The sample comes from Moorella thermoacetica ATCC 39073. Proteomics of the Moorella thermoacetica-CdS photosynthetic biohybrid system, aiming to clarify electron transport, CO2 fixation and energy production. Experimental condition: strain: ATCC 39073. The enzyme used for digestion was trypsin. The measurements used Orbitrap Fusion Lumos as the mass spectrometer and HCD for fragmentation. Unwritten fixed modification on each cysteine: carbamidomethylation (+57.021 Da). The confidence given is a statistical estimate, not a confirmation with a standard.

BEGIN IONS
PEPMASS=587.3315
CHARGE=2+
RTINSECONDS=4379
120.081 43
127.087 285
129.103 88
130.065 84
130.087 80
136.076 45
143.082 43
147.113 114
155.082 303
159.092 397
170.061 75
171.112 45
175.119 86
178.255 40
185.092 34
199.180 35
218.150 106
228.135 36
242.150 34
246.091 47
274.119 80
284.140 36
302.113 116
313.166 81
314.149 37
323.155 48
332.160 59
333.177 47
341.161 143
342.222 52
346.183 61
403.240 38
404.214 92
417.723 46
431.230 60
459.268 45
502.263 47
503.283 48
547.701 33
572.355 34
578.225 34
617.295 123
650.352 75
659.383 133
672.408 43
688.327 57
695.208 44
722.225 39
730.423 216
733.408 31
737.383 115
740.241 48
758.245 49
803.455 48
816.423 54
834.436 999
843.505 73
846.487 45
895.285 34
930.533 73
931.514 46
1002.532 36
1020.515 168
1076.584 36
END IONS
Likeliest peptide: AATSLASLLGNR
Confidence in the match: 90%
Chemical formula: C49H88N16O17
Calculated monoisotopic mass: 1172.6513 Da
Share of listed intensity explained: 13%
Cleavages seen: 9 of 11
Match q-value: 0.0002
Stretches of unproven order: G10-N11
Peak labels: y1 (175.119), y3 (346.183), y4 (459.268), y5 (572.355), y6 (659.383), y7 (730.423), y8 (843.505), y9 (930.533), b2 (143.082)